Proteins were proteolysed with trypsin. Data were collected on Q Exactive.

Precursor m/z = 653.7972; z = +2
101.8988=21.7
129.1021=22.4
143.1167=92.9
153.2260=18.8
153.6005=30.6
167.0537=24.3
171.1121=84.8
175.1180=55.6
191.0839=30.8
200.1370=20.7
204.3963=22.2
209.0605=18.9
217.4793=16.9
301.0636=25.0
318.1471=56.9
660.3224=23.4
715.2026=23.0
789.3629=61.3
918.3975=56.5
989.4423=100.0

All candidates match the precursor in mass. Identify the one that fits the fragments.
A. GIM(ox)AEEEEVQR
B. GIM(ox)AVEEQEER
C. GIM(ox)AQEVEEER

GIM(ox)AEEEEVQR, candidate A. Matched b and y ion counts: 6 for A, 4 for B and 4 for C.

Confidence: confident, 99%
Ions assigned: y1 175.12, y5 660.32, y6 789.36, y7 918.40, y8 989.44, b2 171.11, b3 318.15, a2 143.12